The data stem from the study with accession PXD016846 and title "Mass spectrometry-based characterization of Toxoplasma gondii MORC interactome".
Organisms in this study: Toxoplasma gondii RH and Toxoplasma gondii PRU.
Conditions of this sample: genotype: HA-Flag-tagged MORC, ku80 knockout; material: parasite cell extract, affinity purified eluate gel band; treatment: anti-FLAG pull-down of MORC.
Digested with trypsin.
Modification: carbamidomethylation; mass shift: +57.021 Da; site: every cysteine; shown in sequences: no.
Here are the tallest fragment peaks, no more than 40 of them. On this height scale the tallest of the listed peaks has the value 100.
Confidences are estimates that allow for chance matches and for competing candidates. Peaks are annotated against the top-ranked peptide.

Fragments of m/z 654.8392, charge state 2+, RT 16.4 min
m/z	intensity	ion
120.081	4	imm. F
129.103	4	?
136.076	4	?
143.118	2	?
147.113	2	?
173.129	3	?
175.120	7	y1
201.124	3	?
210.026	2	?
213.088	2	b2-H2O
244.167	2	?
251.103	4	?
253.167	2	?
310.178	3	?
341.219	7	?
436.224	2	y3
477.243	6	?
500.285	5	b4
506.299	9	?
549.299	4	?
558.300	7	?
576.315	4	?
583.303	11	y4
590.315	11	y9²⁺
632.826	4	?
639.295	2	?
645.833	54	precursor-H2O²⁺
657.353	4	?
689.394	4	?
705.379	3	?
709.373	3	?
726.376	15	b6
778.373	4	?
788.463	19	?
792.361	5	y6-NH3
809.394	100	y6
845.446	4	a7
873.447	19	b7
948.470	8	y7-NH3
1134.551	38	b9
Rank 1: ETLRPEFFNR
Certainty: 99%
Mods: none; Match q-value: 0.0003; Precursor neutral mass: 1307.664 Da